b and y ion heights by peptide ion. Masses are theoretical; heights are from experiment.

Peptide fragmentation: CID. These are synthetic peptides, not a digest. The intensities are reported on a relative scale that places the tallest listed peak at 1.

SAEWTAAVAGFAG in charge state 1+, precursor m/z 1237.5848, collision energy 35
592.309 ... 0.01 [y7]
663.346 ... 0.01 [y8]
717.320 ... 0.05 [b7]
764.394 ... 0.01 [y9]
816.389 ... 0.17 [b8]
887.426 ... 0.21 [b9]
944.447 ... 0.16 [b10]
950.473 ... 0.01 [y10]
1091.516 ... 0.91 [b11]
1150.553 ... 0.01 [y12]
1162.553 ... 1.00 [b12]

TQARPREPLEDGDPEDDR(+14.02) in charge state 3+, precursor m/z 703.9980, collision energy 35
230.114 ... 0.01 [b2]
304.162 ... 0.27 [y2]
323.146 ... 0.01 [y5++]
355.706 ... 0.01 [b6++]
419.188 ... 0.02 [y3]
420.228 ... 0.05 [b7++]
457.252 ... 0.04 [b4]
525.296 ... 0.01 [b9++]
554.305 ... 0.01 [b5]
589.817 ... 0.12 [b10++]
636.273 ... 0.02 [y11++]
645.284 ... 0.59 [y5]
647.331 ... 0.38 [b11++]
675.842 ... 0.03 [b12++]
733.355 ... 0.85 [b13++]
817.332 ... 0.12 [y7]
827.371 ... 0.05 [y14++]
846.403 ... 0.06 [b15++]
903.916 ... 1.00 [b16++]
905.422 ... 0.14 [y15++]
932.359 ... 0.07 [y8]
961.430 ... 0.25 [b17++]
1061.402 ... 0.01 [y9]
1271.539 ... 0.02 [y11]

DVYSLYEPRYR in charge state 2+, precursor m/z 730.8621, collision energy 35
215.103 ... 0.01 [b2]
338.182 ... 0.03 [y2]
360.693 ... 0.01 [y5++]
378.166 ... 0.03 [b3]
442.225 ... 0.03 [y6++]
465.198 ... 0.03 [b4]
498.767 ... 0.02 [y7++]
542.283 ... 0.08 [y8++]
578.282 ... 0.02 [b5]
591.336 ... 0.52 [y4]
623.814 ... 0.16 [y9++]
673.349 ... 1.00 [y10++]
720.379 ... 0.02 [y5]
741.345 ... 0.02 [b6]
870.388 ... 0.02 [b7]
883.442 ... 0.08 [y6]
996.526 ... 0.02 [y7]
1083.558 ... 0.04 [y8]
1123.542 ... 0.02 [b9]
1286.605 ... 0.03 [b10]

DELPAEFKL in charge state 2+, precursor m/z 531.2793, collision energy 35
245.077 ... 0.50 [b2]
260.197 ... 0.10 [y2]
352.703 ... 0.04 [y6++]
358.161 ... 0.34 [b3]
407.265 ... 0.09 [y3]
409.245 ... 0.11 [y7++]
455.214 ... 0.01 [b4]
465.732 ... 0.07 [b8++]
473.766 ... 0.02 [y8++]
607.345 ... 0.02 [y5]
655.293 ... 0.08 [b6]
704.398 ... 1.00 [y6]
802.362 ... 0.17 [b7]
817.482 ... 0.24 [y7]
930.457 ... 0.08 [b8]

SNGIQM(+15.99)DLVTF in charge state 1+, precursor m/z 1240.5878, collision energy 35
500.246 ... 0.01 [b5]
647.282 ... 0.02 [b6]
741.349 ... 0.03 [y6]
762.309 ... 0.12 [b7]
869.407 ... 0.13 [y7]
875.393 ... 0.33 [b8]
974.461 ... 1.00 [b9]
1039.513 ... 0.21 [y9]
1075.509 ... 0.55 [b10]

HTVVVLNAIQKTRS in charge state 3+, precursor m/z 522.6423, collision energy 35
219.129 ... 0.03 [b4++]
239.114 ... 0.15 [b2]
262.151 ... 0.04 [y2]
310.180 ... 0.04 [y5++]
325.205 ... 0.04 [b6++]
338.182 ... 0.04 [b3]
363.199 ... 0.21 [y3]
366.722 ... 0.11 [y6++]
382.227 ... 0.06 [b7++]
402.240 ... 0.10 [y7++]
417.745 ... 0.33 [b8++]
437.251 ... 0.06 [b4]
459.262 ... 0.12 [y8++]
474.287 ... 0.04 [b9++]
491.294 ... 0.38 [y4]
536.319 ... 0.08 [b5]
565.338 ... 0.15 [y10++]
602.364 ... 0.10 [b11++]
614.872 ... 0.29 [y11++]
619.352 ... 0.56 [y5]
649.403 ... 0.06 [b6]
652.888 ... 0.01 [b12++]
664.406 ... 1.00 [y12++]
714.930 ... 0.74 [y13++]
730.938 ... 0.24 [b13++]
732.436 ... 0.21 [y6]
763.446 ... 0.07 [b7]
803.473 ... 0.10 [y7]
834.483 ... 0.14 [b8]
917.516 ... 0.06 [y8]
947.567 ... 0.03 [b9]
1030.600 ... 0.03 [y9]